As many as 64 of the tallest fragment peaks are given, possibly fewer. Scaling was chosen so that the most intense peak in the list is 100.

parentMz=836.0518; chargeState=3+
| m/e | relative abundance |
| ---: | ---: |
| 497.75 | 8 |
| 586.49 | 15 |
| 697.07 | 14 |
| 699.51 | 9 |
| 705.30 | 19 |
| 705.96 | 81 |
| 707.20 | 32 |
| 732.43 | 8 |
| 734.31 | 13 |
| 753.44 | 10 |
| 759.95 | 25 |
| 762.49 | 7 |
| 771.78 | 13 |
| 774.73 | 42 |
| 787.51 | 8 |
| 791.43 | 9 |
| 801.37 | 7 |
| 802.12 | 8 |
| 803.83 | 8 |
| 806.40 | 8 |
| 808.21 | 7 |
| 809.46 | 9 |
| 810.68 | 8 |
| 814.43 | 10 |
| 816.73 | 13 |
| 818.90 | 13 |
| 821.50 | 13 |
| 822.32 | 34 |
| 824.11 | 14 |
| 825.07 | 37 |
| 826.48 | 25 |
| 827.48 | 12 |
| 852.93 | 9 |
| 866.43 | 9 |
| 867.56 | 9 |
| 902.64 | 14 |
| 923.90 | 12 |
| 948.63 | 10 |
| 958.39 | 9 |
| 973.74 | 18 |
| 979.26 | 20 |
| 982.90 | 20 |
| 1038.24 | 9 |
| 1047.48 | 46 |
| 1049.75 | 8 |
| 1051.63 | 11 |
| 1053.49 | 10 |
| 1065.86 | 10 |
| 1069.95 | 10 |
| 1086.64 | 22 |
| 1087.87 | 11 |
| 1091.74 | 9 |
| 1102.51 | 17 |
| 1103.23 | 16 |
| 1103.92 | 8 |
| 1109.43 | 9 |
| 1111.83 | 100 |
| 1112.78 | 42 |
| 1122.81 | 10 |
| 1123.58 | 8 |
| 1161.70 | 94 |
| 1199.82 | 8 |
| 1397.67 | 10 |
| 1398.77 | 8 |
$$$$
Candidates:
1. NAVEEC(+57.02)VYEFRDKLC(+57.02)GPYEK, almost certain
PTMs: carbamidomethylation on C6 and carbamidomethylation on C15; Elemental formula: C109H164N28O36S2; Calculated monoisotopic mass: 2505.1304 Da; Bond coverage: 12 of 19; Protein: Heat shock protein 105 kDa (Hsph1, Q61699); Organism: Mus musculus; Neutral mass: 2505.134 Da; Order taken from the database: N1-A2, E9-R11, C15-E19
Marked peaks:
753.44 → y6
866.43 → y7 +L
497.75 → y8^2 +K
1109.43 → y9 +D
771.78 → y12^2 +EFR
852.93 → y13^2 +Y
902.64 → y14^2 +V
982.90 → y15^2 +C(+57.02)
1047.48 → y16^2 +E
1111.83 → y17^2 +E
774.73 → y18^3 +V
802.12 → b7
1397.67 → b11
699.51 → b11^2
787.51 → b19^3
762.49 → y12-H2O^2
1398.77 → b11 isotope

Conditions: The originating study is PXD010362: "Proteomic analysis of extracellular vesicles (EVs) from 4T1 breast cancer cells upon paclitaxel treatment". Biological source: Mus musculus. Recorded for this sample: strain: 4T1; material: extracellular vesicles; treatment: paclitaxel; time: 72 h; medium: EV-depleted medium with 5% FBS. MS/MS acquired on LTQ Orbitrap Elite. Fragment masses are of low resolution, good to about 0.5 m/z.